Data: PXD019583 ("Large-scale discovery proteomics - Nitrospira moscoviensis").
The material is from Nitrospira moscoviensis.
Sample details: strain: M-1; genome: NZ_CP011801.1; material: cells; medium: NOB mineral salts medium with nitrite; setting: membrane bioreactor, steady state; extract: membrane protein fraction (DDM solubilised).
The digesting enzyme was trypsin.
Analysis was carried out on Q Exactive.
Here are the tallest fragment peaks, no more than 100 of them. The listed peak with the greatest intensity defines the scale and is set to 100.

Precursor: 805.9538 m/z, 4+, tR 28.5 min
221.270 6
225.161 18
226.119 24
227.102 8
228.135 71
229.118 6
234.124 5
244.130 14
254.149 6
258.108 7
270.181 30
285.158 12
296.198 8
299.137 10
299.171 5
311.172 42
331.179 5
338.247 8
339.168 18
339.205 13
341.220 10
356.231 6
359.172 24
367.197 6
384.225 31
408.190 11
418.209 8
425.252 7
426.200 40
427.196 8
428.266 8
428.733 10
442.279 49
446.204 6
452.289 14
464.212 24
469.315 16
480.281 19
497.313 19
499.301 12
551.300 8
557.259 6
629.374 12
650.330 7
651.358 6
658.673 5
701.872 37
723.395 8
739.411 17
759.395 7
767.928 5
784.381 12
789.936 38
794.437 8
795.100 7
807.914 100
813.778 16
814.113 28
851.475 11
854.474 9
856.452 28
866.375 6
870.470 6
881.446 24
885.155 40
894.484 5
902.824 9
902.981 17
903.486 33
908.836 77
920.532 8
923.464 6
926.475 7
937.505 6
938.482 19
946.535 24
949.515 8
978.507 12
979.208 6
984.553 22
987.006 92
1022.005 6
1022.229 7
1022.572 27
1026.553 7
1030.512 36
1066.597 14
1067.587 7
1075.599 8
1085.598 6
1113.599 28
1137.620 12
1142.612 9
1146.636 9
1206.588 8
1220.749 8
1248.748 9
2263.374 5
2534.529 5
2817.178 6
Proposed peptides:
- GVLNIATIGRPGVPAPETPSRAPIPSTEGPLR, 99%
Molecular formula: C142H238N42O43
Precursor error: +4.1 ppm
Matched intensity: 42%
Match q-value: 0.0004
From protein: AsmA domain-containing protein (NITMOv2_0201, A0A0K2G6P0)
Residues: 119-150
Protein's organism: Nitrospira moscoviensis
Observed mass: 3219.786 Da
Stretches of unproven order: G1-V2, G9-R10, P11-V13, P16-E17, P19-R21, P23-I24, S26-E28, G29-R32
Peaks accounted for: 908.836 y27+++, 442.279 y4, 885.155 y26+++, 789.936 y15++, 903.486 y17++ isotope, 384.225 b4, 270.181 b3, 1113.599 y22++, 856.452 y8, 814.113 y24+++ isotope, 946.535 y28+++, 984.553 y29+++, 480.281 b5-NH3, 497.313 b5, 938.482 y18++, 739.411 y14++, 902.981 y17++, 469.315 a5, 813.778 y24+++, 1066.597 y10, 1137.620 y11, 978.507 y19-NH3++, 851.475 y25+++, 428.733 y8++, 341.220 int(LNI), 1248.748 b13, 1220.749 a13, 428.266 int(TIGR), 759.395 y7, 1022.229 y30+++, 425.252 y4-NH3, 254.149 int(PGV), 356.231 a4, 367.197 b4-NH3, 894.484 y17-NH3++, 299.171 int(NIA)